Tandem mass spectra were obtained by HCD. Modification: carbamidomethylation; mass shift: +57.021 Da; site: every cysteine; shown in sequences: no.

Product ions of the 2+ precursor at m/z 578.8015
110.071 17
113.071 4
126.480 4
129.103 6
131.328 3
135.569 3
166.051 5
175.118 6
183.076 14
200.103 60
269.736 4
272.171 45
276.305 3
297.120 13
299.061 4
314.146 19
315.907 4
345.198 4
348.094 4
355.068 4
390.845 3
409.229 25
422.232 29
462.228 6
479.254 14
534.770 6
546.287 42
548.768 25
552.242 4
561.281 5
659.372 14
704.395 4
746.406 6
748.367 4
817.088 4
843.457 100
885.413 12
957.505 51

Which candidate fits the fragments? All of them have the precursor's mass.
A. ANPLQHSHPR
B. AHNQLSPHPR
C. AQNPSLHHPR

Best fit: C
Matched fragment ions of the b and y series: 4 for A, 4 for B and 13 for C.

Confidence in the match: 99%
Fragment matches:
175.118 → y1 +R
272.171 → y2 +P
409.229 → y3 +H
546.287 → y4 +H
659.372 → y5 +L
746.406 → y6 +S
843.457 → y7 +P
422.232 → y7++
957.505 → y8 +N
479.254 → y8++
200.103 → b2 +AQ
314.146 → b3 +N
748.367 → b7
534.770 → y9-NH3++
183.076 → b2-NH3
297.120 → b3-NH3
110.071 → imm(H)